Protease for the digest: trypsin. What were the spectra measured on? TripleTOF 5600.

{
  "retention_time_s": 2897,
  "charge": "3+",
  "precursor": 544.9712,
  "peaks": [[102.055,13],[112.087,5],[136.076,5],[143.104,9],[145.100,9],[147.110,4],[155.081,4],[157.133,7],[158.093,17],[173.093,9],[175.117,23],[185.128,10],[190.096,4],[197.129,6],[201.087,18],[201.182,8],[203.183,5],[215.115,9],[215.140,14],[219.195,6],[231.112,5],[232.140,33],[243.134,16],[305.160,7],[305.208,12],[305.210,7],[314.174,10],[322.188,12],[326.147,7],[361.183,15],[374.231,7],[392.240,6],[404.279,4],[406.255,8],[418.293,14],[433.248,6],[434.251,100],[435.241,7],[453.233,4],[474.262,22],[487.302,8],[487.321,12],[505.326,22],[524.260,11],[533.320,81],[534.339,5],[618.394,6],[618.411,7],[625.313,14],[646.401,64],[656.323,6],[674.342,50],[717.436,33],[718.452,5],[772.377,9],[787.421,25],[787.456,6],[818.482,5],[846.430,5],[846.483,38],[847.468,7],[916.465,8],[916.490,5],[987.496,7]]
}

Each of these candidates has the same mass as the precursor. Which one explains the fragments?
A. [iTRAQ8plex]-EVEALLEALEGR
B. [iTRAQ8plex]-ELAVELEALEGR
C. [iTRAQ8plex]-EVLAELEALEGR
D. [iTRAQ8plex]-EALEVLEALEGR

The answer is C, [iTRAQ8plex]-EVLAELEALEGR. The counts of b and y ions that match are 9 for A, 10 for B, 13 for C and 8 for D.

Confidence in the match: very high
Fragment ions: imm(E) (102.06), imm(R-NH3) (112.09), int. LA-CO (157.13), y1-NH3 (158.09), y1 (175.12), int. LA (185.13), int. AE (201.09), y2-NH3 (215.12), y2 (232.14), cleaved tag (305.21), y3 (361.18), a1 (406.26), b1 (434.25), y4 (474.26), a2 (505.33), b2 (533.32), a3 (618.41), b3 (646.40), y6-H2O (656.32), y6 (674.34), b4 (717.44), y7 (787.42), a5 (818.48), b5 (846.48), y8 (916.47), y9 (987.50)